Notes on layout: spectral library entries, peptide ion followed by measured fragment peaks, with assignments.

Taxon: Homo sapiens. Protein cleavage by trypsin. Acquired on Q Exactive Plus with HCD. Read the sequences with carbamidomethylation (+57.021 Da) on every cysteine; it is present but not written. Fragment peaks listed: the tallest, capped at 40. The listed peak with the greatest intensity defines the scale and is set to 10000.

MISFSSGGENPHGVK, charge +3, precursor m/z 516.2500
120.081 / 7598 "imm. F"
129.066 / 656
129.103 / 4382 "y1-H2O"
130.087 / 1920 "y1-NH3"
136.076 / 1110
143.118 / 655
147.113 / 2595 "y1"
155.118 / 690
162.092 / 611
169.134 / 1102
172.116 / 5010
173.130 / 698 "IS-CO internal"
175.119 / 3022
186.124 / 612
197.129 / 656
199.181 / 990
201.124 / 699 "IS internal"
203.085 / 660
207.113 / 7461 "SF-CO internal"
217.137 / 10000 "a2"
233.131 / 764
235.107 / 2212 "SF internal"
245.132 / 1499 "b2"
274.188 / 712
288.203 / 1530
303.203 / 1201 "y3"
304.130 / 614
440.263 / 782 "y4"
486.324 / 795
491.241 / 665 "y10++"
514.318 / 1200
537.316 / 1824 "y5"
625.378 / 707
651.365 / 623 "y6"
703.319 / 1594
719.376 / 656
837.423 / 698 "y8"
894.444 / 1600 "y9"
981.477 / 1356 "y10"
1068.510 / 1870 "y11"
Certainty: very strong, 99%